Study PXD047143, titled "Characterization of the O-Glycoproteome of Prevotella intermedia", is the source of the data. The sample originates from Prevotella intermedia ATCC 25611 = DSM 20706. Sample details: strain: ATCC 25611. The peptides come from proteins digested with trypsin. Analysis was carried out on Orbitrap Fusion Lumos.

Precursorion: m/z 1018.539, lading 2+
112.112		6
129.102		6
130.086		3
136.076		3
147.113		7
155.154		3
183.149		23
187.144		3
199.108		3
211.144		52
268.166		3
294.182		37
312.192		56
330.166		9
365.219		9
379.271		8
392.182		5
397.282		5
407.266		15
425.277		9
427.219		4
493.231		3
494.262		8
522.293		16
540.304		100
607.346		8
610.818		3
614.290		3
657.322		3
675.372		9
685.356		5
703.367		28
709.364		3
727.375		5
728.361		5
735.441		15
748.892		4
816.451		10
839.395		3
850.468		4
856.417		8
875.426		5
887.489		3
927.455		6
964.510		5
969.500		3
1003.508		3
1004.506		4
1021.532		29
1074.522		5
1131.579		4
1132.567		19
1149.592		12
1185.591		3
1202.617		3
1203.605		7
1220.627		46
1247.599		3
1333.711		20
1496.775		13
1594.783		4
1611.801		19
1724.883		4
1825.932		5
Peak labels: y1+ +K (147.113) | y2+ +F (294.182) | y3+ +A (365.219) | y4+ +E (494.262) | y5+ +L (607.346) | y6+ +K (735.441) | y7+ +D (850.468) | y8+ +N (964.510) | y9+ +G (1021.532) | y10+ +Q (1149.592) | y11+ +A (1220.627) | y11++ (610.818) | y12+ +L (1333.711) | y13+ +Y (1496.775) | y13++ (748.892) | y14+ +D (1611.801) | y15+ +I (1724.883) | y16+ +T (1825.932) | b2+ +[Delta:H(2)C(2)]-IA (211.144) | b3+ +T (312.192) | b4+ +I (425.277) | b5+ +D (540.304) | b6+ +Y (703.367) | b7+ +L (816.451) | b8+ +A (887.489) | y1-H2O+ (129.102) | y1-NH3+ (130.086) | y9-NH3+ (1004.506) | y10-H2O+ (1131.579) | y10-NH3+ (1132.567) | y11-H2O+ (1202.617) | y11-NH3+ (1203.605) | y14-NH3+ (1594.783) | b4-H2O+ (407.266) | b5-H2O+ (522.293) | b6-H2O+ (685.356) | a1+ (112.112) | a2+ (183.149) | a4+ (397.282) | a6+ (675.372) | int. TID (330.166) | int. IDY (392.182) | int. TIDY (493.231) | imm Y (136.076)
Candidate sequences:
1) [Delta:H(2)C(2)]-IATIDYLAQGNDKLEAFK 90%
Modified residues: an acetaldehyde adduct on the N-terminus
Cleavages seen: 16 of 17
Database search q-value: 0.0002
Observed mass: 2035.063 Da
Residues whose order the peaks leave open: I1-A2